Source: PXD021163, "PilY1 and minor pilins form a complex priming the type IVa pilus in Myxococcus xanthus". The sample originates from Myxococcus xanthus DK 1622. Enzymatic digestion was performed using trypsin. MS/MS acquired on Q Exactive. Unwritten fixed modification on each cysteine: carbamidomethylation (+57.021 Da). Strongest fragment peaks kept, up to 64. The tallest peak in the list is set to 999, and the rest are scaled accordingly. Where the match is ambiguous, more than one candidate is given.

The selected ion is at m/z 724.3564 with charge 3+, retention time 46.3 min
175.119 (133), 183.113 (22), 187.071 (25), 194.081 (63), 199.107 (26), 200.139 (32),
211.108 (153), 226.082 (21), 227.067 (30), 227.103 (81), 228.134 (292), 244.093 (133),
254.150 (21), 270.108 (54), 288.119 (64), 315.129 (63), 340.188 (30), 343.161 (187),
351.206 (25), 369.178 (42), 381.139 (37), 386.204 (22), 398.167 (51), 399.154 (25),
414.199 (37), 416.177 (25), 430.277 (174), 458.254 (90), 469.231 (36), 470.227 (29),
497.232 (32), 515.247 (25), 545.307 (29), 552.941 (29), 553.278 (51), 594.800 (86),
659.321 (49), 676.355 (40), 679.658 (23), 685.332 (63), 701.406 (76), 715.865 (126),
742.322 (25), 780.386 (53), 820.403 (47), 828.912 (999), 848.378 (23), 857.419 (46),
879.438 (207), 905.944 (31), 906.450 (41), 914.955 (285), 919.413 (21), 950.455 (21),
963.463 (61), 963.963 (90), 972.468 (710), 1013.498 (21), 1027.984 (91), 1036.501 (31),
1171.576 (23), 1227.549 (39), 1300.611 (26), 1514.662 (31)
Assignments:
mz,ion
175.12,y1
430.28,y4
545.31,y5
701.41,y6
351.21,y6^2+
458.25,y8^2+
594.80,y11^2+
659.32,y12^2+
715.87,y13^2+
780.39,y14^2+
828.91,y15^2+
879.44,y16^2+
914.96,y17^2+
972.47,y18^2+
1036.50,y19^2+
228.13,b2
343.16,b3
414.20,b4
515.25,b5
963.46,b18^2+
1013.50,y9-NH3
1171.58,y11-NH3
1300.61,y12-NH3
820.40,y15-NH3^2+
905.94,y17-H2O^2+
906.45,y17-NH3^2+
963.96,y18-NH3^2+
1027.98,y19-NH3^2+
211.11,b2-NH3
497.23,b5-H2O
200.14,a2
386.20,a4
187.07,internal-DA
199.11,internal-TP
227.10,internal-PE
244.09,internal-QD
270.11,internal-DAT-H2O
288.12,internal-DAT
315.13,internal-QDA
340.19,internal-PEI
416.18,internal-QDAT
469.23,internal-PEIE
Candidates, best first:
1. VQDATPEIESADVDRDALAR, probability 99%
Modified residues: none | Molecular formula: C89H147N27O36 | Calculated monoisotopic mass: 2170.0502 Da | Mass error: -1.3 ppm | Intensity explained: 87% | Bond coverage: 15 of 19 | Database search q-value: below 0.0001 | Protein match: TonB family protein (MXAN_1919, Q1DB10) | Location: 341-360 | Taxon: Myxococcus xanthus